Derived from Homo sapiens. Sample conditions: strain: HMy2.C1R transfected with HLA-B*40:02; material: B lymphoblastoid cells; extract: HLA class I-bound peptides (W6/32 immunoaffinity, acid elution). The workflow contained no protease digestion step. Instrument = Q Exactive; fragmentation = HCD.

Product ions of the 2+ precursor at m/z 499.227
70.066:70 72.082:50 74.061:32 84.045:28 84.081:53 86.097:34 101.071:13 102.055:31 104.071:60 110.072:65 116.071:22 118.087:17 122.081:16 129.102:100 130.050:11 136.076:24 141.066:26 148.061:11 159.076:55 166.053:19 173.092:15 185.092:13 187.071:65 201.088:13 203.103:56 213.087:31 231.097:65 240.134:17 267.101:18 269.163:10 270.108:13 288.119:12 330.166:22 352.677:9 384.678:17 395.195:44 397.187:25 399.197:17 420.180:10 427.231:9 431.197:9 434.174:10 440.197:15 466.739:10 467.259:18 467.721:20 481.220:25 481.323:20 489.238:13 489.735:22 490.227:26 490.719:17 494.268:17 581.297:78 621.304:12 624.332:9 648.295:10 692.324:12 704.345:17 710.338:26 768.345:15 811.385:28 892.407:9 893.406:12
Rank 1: GETESVKTM[+15.9949] [0.99]
Modifications: oxidation on M9
Elemental formula: C39H68N10O18S
Explained intensity: 42%
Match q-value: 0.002
What each peak is: 581.297 y5 | 187.071 b2 | 203.103 y2-CH4SO | 159.076 a2 | 84.081 immonium K-NH3 | 72.082 immonium V | 395.195 y3 | 74.061 immonium T | 102.055 immonium E | 84.045 immonium E-H2O | 811.385 y7 | 710.338 y6 | 490.227 precursor-H2O²⁺ | 397.187 y7-H2O²⁺ | 166.053 y1 | 267.101 y2 | 494.268 y4 | 490.719 precursor-NH3²⁺ | 270.108 b3-H2O | 692.324 y6-H2O | 288.119 b3